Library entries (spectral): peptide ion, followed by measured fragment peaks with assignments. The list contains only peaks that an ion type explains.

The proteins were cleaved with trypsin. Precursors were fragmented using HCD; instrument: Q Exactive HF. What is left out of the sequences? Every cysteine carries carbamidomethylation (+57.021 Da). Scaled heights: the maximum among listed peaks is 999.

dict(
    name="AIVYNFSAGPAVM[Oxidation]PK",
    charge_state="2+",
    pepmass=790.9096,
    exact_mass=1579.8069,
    mz=np.array([120.081, 129.102, 136.076, 147.112, 157.134, 185.129, 235.144, 244.165, 263.140, 278.112, 284.196, 325.186, 327.201, 377.183, 391.199, 425.182, 544.279, 651.386, 658.358, 715.382, 786.419, 809.454, 873.449, 1020.514, 1134.565, 1297.629]),
    intensity=np.array([106, 128, 254, 105, 514, 999, 240, 327, 239, 138, 888, 70, 86, 123, 499, 94, 90, 74, 360, 705, 357, 115, 608, 423, 339, 280]),
    label=["imm F", "y1-H2O", "imm Y", "y1", "a2", "b2", "internal VY-CO", "y2", "internal VY", "internal YN", "b3", "internal GPAV", "y3-CH4SO", "internal VYN", "y3", "internal YNF", "b5-NH3", "y7-CH4SO", "y6", "y7", "y8", "y9-CH4SO", "y9", "b10", "y11", "y12"]
)
Match confidence: 0.99

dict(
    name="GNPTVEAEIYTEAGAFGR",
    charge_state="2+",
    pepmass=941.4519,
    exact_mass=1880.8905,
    mz=np.array([136.075, 199.107, 280.164, 298.175, 352.161, 427.220, 451.230, 507.266, 578.301, 627.300, 707.348, 808.395, 971.450, 1084.546, 1213.575, 1284.625, 1413.667]),
    intensity=np.array([206, 112, 123, 121, 468, 196, 254, 248, 165, 125, 147, 484, 981, 680, 590, 442, 999]),
    label=["imm Y", "internal PT", "internal PTV-H2O", "internal PTV", "b4-H2O", "internal PTVE", "b5-H2O", "y5", "y6", "internal PTVEAE", "y7", "y8", "y9", "y10", "y11", "y12", "y13"]
)
Match confidence: 0.99